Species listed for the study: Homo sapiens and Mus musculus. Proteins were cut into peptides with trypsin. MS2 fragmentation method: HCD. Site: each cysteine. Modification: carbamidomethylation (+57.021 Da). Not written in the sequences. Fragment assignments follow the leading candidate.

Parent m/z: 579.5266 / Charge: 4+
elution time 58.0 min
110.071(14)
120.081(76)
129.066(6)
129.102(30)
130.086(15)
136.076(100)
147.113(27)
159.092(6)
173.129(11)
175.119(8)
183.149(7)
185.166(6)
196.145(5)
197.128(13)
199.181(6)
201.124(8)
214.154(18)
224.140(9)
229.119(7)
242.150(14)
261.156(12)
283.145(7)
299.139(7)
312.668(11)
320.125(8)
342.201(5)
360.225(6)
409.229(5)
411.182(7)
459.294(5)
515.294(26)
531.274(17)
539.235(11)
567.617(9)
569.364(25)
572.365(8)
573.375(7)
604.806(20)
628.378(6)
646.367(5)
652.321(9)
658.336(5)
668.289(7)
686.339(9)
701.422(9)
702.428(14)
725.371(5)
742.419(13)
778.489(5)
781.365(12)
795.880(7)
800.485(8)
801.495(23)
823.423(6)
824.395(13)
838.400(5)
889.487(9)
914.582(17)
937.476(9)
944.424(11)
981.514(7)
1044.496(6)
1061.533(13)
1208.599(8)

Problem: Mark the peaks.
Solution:
- 147.113: y1 +K
- 515.294: y4 +PRD
- 628.378: y5 +L
- 742.419: y6 +N
- 889.487: y7 +F
- 1061.533: y9 +GD
- 531.274: y9 2+
- 1208.599: y10 +F
- 604.806: y10 2+
- 686.339: y11 2+ +Y
- 411.182: b3 +ICH
- 539.235: b4 +Q
- 652.321: b5 +I
- 781.365: b6 +E
- 944.424: b7 +Y
- 129.102: y1-H2O
- 130.086: y1-NH3
- 1044.496: y9-NH3
- 214.154: internal QI-CO
- 242.150: internal QI
- 320.125: internal FGD
- 110.071: imm. H
- 120.081: imm. F
- 136.076: imm. Y

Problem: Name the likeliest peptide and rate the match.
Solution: ICHQIEYYFGDFNLPRDK
Confidence in the match: near certain, 99%
Next best: -

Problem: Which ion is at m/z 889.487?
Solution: m/z 889.487 represents y7, namely the last 7 residues (FNLPRDK), charge 1+.

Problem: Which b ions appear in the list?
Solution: b3, b4, b5, b6 and b7.

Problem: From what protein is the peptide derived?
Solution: Lupus La protein (SSB, P05455, Homo sapiens), residues 17 to 34; the same sequence is also encoded elsewhere (other genes: 1).